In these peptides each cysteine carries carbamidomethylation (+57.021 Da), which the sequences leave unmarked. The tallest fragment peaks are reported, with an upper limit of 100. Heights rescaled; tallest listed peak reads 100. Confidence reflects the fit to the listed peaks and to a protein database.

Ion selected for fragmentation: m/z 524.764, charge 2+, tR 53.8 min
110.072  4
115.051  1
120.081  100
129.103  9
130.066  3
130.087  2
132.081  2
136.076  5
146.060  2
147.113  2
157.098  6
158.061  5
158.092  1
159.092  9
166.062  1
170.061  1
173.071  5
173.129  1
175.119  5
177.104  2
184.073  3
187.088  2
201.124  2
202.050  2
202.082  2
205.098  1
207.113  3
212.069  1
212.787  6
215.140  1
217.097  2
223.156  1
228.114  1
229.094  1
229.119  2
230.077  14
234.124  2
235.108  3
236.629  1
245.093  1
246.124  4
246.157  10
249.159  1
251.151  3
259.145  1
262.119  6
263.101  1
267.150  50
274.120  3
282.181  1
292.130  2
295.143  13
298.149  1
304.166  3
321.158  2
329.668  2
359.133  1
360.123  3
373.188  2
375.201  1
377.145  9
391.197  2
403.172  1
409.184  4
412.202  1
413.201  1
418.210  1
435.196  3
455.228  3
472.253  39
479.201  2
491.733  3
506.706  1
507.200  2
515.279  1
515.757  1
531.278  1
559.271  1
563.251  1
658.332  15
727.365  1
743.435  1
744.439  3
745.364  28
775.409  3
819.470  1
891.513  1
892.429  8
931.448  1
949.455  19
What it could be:
1) VGFSWPEAR (99%)
Formula: C49H69N13O13
Explained intensity: 59%
Cleavages seen: 8 of 8
Organism: Danio rerio
Annotation:
y1: 175.119
y2: 246.157
y3: 375.201
y4: 472.253
y4^2: 236.629
y5: 658.332
y5^2: 329.668
y6: 745.364
y6^2: 373.188
y7: 892.429
y8: 949.455
b2: 157.098
b3: 304.166
b4: 391.197
y1-NH3: 158.092
y4-NH3: 455.228
y4-NH3^2: 228.114
y5-NH3^2: 321.158
y8-H2O: 931.448
b5-H2O: 559.271
a2: 129.103
prec-H2O^2: 515.757
int. GF-CO: 177.104
int. GF: 205.098
int. FS-CO: 207.113
int. FS-H2O: 217.097
int. FS: 235.108
int. SW-CO: 246.124
int. SW: 274.120
int. GFS: 292.130
F immonium: 120.081
W immonium: 159.092

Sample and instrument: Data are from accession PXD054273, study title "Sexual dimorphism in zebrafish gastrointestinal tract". Material from Danio rerio was analysed. Digestion: trypsin. Acquisition details: instrument Q Exactive HF, fragmentation HCD.